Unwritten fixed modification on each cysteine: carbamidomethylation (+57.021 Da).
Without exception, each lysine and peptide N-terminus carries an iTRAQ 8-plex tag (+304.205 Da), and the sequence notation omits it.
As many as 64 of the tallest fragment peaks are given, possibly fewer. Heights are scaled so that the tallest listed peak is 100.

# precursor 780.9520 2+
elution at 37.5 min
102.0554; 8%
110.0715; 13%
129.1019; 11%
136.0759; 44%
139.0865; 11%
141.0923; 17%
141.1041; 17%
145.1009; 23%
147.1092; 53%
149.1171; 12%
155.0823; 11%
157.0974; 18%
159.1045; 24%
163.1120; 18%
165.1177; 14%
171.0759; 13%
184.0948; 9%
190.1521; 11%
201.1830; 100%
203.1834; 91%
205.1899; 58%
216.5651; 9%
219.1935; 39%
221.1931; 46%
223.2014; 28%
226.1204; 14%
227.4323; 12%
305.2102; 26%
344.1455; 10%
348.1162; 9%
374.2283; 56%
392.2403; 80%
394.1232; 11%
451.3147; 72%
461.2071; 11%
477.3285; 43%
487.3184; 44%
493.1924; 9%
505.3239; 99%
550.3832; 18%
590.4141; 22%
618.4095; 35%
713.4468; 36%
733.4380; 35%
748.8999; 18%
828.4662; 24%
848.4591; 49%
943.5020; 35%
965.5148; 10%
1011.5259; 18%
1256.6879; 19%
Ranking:
1. SLIN[Deamidated]DYVK (prob. 0.99)
Modified residues: deamidation on N4 | Elemental formula: C57[13C]14H117N15[15N]2O21 | Measured neutral mass: 1559.889 Da | Residues whose order the peaks leave open: none
Fragment ions: {"136.0759": "Y immonium", "305.2102": "intact tag", "344.1455": "int(IN[Deamidated]D)", "392.2403": "b1+", "394.1232": "int(N[Deamidated]DY)", "451.3147": "y1+", "477.3285": "a2+", "487.3184": "b2-H2O+", "493.1924": "int(N[Deamidated]DYV)", "505.3239": "b2+", "550.3832": "y2+", "590.4141": "a3+", "618.4095": "b3+", "713.4468": "y3+", "733.4380": "b4+", "828.4662": "y4+", "848.4591": "b5+", "943.5020": "y5+", "1011.5259": "b6+"}

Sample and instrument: The sample originates from Capra hircus. The enzyme used for digestion was trypsin. Instrument | Q Exactive HF.